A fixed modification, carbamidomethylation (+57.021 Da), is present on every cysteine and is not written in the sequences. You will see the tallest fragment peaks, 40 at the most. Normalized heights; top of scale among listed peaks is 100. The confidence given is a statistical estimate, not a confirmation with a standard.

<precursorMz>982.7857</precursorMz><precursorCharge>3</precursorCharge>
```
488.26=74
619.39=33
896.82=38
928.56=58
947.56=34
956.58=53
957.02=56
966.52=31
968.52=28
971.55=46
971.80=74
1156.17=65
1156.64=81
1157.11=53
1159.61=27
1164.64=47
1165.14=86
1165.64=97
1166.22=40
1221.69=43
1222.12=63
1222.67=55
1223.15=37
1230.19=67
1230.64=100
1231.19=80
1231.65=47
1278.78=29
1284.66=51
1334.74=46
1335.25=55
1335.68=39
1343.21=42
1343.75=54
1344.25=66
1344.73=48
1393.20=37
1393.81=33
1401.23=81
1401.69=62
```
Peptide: QMLQEMGREPTPEELAARMEMPEDK
Confidence: high
Monoisotopic mass: 2945.3391 Da
Error: -1.3 ppm
Matched intensity: 19%
Bonds covered: 5 of 24
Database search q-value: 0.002
Organism: Acidithiobacillus caldus
Precursor neutral mass: 2945.335 Da
Order not fixed by the main ion series: Q1-M2, L3-A17, R18-E20, P22-E23, D24-K25
Annotated peaks:
m/z 488.26: y4
m/z 619.39: y5 +M
m/z 1344.25: y23 2+
m/z 956.58: b17 2+
m/z 1164.64: b20 2+ +RME
m/z 1230.19: b21 2+ +M
m/z 1343.21: b23 2+ +PE
m/z 1278.78: b22 2+ or y22-H2O 2+

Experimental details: The biological source of the sample is Acidithiobacillus caldus. Sample conditions: material: planktonic cells. Cleavage enzyme: trypsin. Spectrometer: LTQ Orbitrap Elite. Expect fragment mass errors of up to 0.5 m/z.